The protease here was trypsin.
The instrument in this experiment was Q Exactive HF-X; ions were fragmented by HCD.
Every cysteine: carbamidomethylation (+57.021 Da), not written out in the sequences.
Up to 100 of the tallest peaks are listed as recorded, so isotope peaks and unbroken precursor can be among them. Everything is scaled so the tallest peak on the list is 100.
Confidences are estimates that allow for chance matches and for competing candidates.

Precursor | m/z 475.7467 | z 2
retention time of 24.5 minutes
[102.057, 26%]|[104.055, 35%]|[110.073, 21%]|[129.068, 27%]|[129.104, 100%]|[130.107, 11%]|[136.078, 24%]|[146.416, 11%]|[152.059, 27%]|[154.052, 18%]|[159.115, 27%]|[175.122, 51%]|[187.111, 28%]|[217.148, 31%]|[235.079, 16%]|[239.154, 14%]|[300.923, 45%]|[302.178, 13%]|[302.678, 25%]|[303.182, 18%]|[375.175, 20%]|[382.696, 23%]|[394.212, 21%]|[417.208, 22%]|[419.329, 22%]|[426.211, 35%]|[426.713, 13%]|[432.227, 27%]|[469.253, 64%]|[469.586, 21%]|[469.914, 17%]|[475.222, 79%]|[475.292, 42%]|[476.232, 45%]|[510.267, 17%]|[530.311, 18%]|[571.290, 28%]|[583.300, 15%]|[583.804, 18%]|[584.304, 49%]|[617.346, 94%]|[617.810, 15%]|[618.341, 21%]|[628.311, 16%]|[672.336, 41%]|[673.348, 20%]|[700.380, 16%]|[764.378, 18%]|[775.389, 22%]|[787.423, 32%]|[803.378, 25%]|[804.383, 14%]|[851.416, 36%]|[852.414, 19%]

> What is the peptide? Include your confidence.
VSM[Oxidation]SQNLR (confidence 99%)

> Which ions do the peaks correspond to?
175.122 (y1), 530.311 (y4), 617.346 (y5), 764.378 (y6), 382.696 (y6²⁺), 851.416 (y7), 426.211 (y7²⁺), 187.111 (b2), 700.380 (y6-CH4SO), 394.212 (y7-CH4SO²⁺), 417.208 (y7-H2O²⁺), 159.115 (a2), 104.055 (imm. M), 426.713 (y7²⁺ M+1), 852.414 (y7 M+1)

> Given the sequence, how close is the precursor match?
From the calculated m/z, 475.7398, an error of +14.4 ppm follows.

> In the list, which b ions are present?
b2.

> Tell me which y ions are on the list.
y1, y4, y5, y6 and y7.